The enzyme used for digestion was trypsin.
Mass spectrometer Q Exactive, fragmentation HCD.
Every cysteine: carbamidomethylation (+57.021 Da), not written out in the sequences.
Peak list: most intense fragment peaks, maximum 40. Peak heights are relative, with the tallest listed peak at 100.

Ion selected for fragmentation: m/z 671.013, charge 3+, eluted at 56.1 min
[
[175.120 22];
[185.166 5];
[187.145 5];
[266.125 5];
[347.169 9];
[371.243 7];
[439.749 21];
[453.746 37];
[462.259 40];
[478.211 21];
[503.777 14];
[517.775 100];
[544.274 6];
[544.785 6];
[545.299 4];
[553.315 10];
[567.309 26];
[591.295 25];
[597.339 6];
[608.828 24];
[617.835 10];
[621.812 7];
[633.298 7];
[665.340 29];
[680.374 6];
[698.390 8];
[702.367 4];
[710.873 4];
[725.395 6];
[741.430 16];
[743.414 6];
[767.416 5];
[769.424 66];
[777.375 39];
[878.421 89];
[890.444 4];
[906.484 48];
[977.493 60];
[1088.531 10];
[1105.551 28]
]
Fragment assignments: y1+ at 175.120; y3+ at 347.169; y4+ at 478.211; y5+ at 591.295; y6+ at 777.375; y7+ at 878.421; y8+ at 977.493; y9+ at 1105.551; y10++ at 621.812; b3+ at 371.243; b5+ at 597.339; b6+ at 698.390; b7+ at 769.424; b8+ at 906.484; b8++ at 453.746; b9++ at 517.775; b10++ at 567.309; b11++ at 617.835; b12++ at 710.873; b13++ at 767.416; y9-NH3+ at 1088.531; y9-H2O++ at 544.274; y15-NH3++ at 890.444; b6-H2O+ at 680.374; b11-H2O++ at 608.828; b12-NH3++ at 702.367; a2+ at 187.145; a7+ at 741.430; p-NH3+++ at 665.340; int. HQ at 266.125
Proposed sequence: TLRPETAHQVTWLMGDR, probability 0.99
Chemical formula: C87H139N27O26S | Bond coverage: 12 of 16 | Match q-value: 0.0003 | Observed mass: 2010.017 Da | Peptide ends: one end was not made by the enzyme | Residues the ladder does not order: T1-R3, P4-E5, G15-D16